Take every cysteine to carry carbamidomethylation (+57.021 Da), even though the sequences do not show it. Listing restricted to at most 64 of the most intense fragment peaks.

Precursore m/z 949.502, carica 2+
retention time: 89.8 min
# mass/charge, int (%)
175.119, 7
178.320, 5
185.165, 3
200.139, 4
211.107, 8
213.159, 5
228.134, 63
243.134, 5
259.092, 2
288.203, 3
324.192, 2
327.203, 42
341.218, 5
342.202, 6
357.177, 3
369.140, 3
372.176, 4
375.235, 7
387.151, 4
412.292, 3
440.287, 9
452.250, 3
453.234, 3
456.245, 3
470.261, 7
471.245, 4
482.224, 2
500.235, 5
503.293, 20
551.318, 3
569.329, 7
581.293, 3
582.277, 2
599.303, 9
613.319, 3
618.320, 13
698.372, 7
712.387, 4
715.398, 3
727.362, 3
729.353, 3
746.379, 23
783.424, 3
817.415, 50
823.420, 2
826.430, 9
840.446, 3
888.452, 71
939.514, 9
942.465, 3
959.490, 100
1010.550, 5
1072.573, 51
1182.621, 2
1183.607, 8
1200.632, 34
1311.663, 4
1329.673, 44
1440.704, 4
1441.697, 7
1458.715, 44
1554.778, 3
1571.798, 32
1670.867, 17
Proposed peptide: VQVLEEQLAAAQDQSLR
Confidence in the match: confident, 99%
Mods: none
Intensity explained: 94%
Bonds covered: 15 of 16
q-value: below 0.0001
Residues the ladder does not order: V1-Q2
Explained peaks:
175.119: y1
288.203: y2
375.235: y3
503.293: y4
618.320: y5
746.379: y6
817.415: y7
888.452: y8
959.490: y9
1072.573: y10
1200.632: y11
1329.673: y12
1458.715: y13
1571.798: y14
1670.867: y15
228.134: b2
327.203: b3
440.287: b4
569.329: b5
698.372: b6
826.430: b7
939.514: b8
1010.550: b9
729.353: y6-NH3
942.465: y9-NH3
471.245: y9-H2O++
1182.621: y11-H2O
1183.607: y11-NH3
1311.663: y12-H2O
1440.704: y13-H2O
1441.697: y13-NH3
1554.778: y14-NH3
211.107: b2-NH3
551.318: b5-H2O
200.139: a2
412.292: a4
185.165: internal-VL-CO
213.159: internal-VL
243.134: internal-LE
259.092: internal-EE
324.192: internal-VLE-H2O
341.218: internal-QVL
342.202: internal-VLE
369.140: internal-EEQ-H2O
372.176: internal-LEE
387.151: internal-EEQ
470.261: internal-QVLE
500.235: internal-LEEQ

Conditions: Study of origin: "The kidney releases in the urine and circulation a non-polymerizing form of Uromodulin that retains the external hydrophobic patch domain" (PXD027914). The sample: organism: Homo sapiens; method: Orbitrap Fusion Lumos, trypsin digest, EThcD. Digested with trypsin. Fragmentation used: HCD.